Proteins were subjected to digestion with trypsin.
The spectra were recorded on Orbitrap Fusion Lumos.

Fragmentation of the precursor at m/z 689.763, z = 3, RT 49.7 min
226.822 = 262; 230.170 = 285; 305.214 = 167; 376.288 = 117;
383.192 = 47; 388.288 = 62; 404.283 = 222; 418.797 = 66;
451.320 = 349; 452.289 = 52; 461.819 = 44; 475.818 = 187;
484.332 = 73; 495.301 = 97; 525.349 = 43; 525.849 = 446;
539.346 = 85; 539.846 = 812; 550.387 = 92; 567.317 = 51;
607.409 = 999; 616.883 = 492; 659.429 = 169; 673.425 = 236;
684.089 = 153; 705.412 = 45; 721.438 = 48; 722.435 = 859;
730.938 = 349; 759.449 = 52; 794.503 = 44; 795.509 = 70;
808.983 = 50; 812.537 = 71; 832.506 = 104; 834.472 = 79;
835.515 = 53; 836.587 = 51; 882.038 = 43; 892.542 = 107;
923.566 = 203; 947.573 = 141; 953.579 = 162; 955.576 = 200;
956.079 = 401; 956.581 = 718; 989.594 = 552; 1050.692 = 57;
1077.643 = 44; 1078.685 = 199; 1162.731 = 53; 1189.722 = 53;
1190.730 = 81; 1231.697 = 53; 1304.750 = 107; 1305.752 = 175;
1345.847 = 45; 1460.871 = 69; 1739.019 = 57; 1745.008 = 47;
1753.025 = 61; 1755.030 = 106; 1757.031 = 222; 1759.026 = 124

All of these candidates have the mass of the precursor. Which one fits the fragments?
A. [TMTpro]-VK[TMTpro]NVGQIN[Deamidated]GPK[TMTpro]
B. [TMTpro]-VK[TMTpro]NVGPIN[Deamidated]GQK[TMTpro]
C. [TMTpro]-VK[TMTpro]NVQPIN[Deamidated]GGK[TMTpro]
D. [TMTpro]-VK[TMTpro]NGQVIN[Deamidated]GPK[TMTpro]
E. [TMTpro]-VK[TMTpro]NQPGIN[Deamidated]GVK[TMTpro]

[TMTpro]-VK[TMTpro]NQPGIN[Deamidated]GVK[TMTpro] (E). Ion matches (b and y): 9 for A, 9 for B, 9 for C, 8 for D and 23 for E.

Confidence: confident, 99%
Fragment ions: y(3) 607.409 | y(4) 722.435 | b(4)^2 539.846 | y(7) 989.594 | b(6)^2 616.883 | y(1) 451.320 | b(8)^2 730.938 | b(7)^2 673.425 | b(1) 404.283 | b(4) 1078.685 | b(3)^2 475.818 | whole tag 305.214 | parent-NH3^3 684.089 | a(1) 376.288 | y(6) 892.542 | y(10)^2 832.506 | y(7)^2 495.301 | y(2) 550.387 | b(8) 1460.871 | b(2)^2 418.797 | a(4) 1050.692 | y(9) 1231.697 | y(5) 835.515 | b(9)^2 759.449 | b(2) 836.587 | b(10)^2 808.983 | internal PGIN[Deamidated] 383.192 | b(7) 1345.847 | y(4)-NH3 705.412